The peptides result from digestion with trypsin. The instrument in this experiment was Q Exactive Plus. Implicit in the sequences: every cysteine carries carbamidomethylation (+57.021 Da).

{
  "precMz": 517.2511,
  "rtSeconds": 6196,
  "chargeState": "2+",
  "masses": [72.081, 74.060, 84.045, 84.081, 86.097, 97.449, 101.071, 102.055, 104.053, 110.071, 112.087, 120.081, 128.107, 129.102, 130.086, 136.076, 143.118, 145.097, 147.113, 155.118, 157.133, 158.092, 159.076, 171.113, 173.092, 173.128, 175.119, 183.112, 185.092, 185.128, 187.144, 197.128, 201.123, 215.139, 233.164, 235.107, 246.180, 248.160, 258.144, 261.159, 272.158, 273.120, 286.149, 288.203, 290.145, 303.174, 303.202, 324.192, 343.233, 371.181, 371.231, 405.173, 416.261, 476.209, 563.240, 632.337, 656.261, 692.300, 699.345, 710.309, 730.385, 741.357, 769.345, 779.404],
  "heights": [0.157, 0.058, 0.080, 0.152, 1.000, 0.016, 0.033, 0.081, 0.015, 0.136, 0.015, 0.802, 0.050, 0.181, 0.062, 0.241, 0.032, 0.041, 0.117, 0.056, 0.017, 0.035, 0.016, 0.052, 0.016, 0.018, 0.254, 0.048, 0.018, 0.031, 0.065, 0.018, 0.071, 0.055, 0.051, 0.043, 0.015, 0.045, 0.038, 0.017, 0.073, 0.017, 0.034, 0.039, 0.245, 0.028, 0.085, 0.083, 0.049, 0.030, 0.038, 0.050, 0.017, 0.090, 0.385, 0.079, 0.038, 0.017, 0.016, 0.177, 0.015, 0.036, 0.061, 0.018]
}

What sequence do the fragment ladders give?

The precursor at m/z 517.2511 with charge 2+ has a neutral mass of 1032.488 Da.

y ions in order from the C-terminus, measured from water plus a proton (19.018):
y1 175.119: +156.101 = R
y2 290.145: +115.026 = D
y3 405.173: +115.028 = D
y4 476.209: +71.036 = A
y5 563.240: +87.031 = S
y6 710.309: +147.069 = F
What is left from the last y ion to MH+: 323.19 = unidentified residues

These steps get as far as <323.19>FSADDR, leaving the gaps open.

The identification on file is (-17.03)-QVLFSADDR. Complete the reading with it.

323.19 = (-17.03)-QVL (calculated 323.185)
Calculated mass 1032.488 Da; observed 1032.488 Da.

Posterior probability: 0.99
Matched peaks: 86.097 -> immonium L/I; 120.081 -> immonium F; 563.240 -> y(5)+; 175.119 -> y(1)+; 290.145 -> y(2)+; 710.309 -> y(6)+; 72.081 -> immonium V; 476.209 -> y(4)+; 324.192 -> b(3)+; 84.045 -> a(1)+; 233.164 -> internal-LF-CO; 405.173 -> y(3)+; 183.112 -> a(2)+; 235.107 -> internal-FS; 158.092 -> y(1)-NH3+; 101.071 -> immonium Q; 692.300 -> y(6)-H2O+; 273.120 -> y(2)-NH3+; 261.159 -> internal-LF; 159.076 -> internal-SA; 112.087 -> immonium R-NH3